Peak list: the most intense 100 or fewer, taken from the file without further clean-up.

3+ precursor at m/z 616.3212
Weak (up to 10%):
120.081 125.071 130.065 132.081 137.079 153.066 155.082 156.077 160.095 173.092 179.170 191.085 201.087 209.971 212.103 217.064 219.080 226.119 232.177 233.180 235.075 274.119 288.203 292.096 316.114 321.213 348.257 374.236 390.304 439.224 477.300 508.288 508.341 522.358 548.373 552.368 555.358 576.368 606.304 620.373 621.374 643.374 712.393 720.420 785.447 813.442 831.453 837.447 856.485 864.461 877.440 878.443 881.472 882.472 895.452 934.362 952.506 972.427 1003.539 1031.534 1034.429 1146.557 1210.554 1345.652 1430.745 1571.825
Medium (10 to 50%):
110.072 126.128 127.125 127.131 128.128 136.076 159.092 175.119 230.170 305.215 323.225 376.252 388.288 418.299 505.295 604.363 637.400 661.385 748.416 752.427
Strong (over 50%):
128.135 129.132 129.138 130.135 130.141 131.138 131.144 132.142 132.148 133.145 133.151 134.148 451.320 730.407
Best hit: [TMTpro]-AEVGSM[Oxidation]AEDWK[TMTpro] 99%
PTMs: a TMTpro tag on the N-terminus, oxidation on M6 and a TMTpro tag on K11
Cleavages seen: 10 of 10
Order not fixed by the main ion series: none
Annotation: tag reporter (126.128), tag reporter (127.125), tag reporter (127.131), tag reporter (128.128), tag reporter (128.135), tag reporter (129.132), tag reporter (129.138), tag reporter (130.135), tag reporter (130.141), tag reporter (131.138), tag reporter (131.144), tag reporter (132.142), tag reporter (132.148), tag reporter (133.145), tag reporter (133.151), tag reporter (134.148), imm. W (159.092), imm. W isotope (160.095), int AE-CO (173.092), int M[Oxidation]A-CO (191.085), int AE (201.087), int SM[Oxidation]-H2O (217.064), int M[Oxidation]A (219.080), int SM[Oxidation] (235.075), int GSM[Oxidation] (292.096), cleaved tag (305.215), int AED (316.114), a1 (348.257), b1 (376.252), y1 (451.320), a2 (477.300), b2 (505.295), a3 (576.368), b3 (604.363), y2-NH3 (620.373), y2-NH3 isotope (621.374), y2 (637.400), b4-H2O (643.374), b4 (661.385), a5 (720.420), b5-H2O (730.407), b5 (748.416), y3 (752.427), b6-CH4SO (831.453), b6-H2O (877.440), y4 (881.472), y4 isotope (882.472), b6 (895.452), y5 (952.506), b8-CH4SO (1031.534), b9-CH4SO (1146.557), b9 (1210.554)

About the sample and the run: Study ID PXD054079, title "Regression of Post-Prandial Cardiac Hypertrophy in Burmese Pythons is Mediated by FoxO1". Taxonomy: Python bivittatus. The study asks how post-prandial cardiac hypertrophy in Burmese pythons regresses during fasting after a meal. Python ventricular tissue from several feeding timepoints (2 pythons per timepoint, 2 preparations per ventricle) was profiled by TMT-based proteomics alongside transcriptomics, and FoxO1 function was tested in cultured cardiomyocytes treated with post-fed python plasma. Sample details: material: heart ventricle tissue; mixed: pooled feeding timepoints (TMT multiplex). Cleaved with trypsin. Data acquired on Q Exactive HF-X. Fragments with a clear isotope pattern were recalculated as singly charged ions.